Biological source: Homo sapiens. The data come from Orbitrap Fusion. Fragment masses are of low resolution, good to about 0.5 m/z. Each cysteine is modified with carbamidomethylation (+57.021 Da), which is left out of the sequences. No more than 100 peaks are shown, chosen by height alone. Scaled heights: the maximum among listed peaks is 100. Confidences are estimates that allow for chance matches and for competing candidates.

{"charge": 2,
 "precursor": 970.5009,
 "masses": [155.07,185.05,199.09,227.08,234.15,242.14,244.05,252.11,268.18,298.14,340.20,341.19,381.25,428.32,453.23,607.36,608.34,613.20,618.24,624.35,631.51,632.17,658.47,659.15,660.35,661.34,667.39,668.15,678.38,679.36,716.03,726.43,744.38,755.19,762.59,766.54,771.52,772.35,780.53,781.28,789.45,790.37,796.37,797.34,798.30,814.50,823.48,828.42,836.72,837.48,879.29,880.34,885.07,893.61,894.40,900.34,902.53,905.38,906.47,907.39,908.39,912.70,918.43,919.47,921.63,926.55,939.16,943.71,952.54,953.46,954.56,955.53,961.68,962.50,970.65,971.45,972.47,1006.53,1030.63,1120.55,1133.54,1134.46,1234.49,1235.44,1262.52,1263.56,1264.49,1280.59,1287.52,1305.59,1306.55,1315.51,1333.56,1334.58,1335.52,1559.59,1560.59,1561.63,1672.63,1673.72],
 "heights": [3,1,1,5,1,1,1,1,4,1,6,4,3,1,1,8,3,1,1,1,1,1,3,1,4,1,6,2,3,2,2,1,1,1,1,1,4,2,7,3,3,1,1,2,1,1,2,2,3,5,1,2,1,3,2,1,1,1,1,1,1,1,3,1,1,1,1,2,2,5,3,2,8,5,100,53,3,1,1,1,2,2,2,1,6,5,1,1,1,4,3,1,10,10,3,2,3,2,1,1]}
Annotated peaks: y1 +K[+8.0142] (155.07), y2 +L (268.18), y3 +L (381.25), y5 +PE (607.36), y6 +A (678.38), y11 (1280.59), y13²⁺ +QD (762.59), b5 (660.35), b7 +EE (918.43), b9 +SQ (1133.54), b10 +E (1262.52), b11 +A (1333.56), b11²⁺ (667.39), b13 +PE (1559.59), b13²⁺ (780.53), b14 +L (1672.63), b7-H2O (900.34), b11-H2O (1315.51), a10 (1234.49), precursor-H2O²⁺ (961.68), y5+i (608.34), b7+i (919.47), b11+i (1334.58), b14+i (1673.72)
Possible identities:
#1 R[+10.0083]K[+8.0142]NQDEESQEAPELLK[+8.0142] 99%
Modified residues: a heavy SILAC label on R1, a heavy SILAC label on K2 and a heavy SILAC label on K16; Chemical formula: C61[13C]18H132N16[15N]8O31; Explained intensity: 24%; Cleavages seen: 9 of 15; Protein: ATP-binding cassette sub-family F member 1 (ABCF1, Q8NE71); Measured neutral mass: 1938.987 Da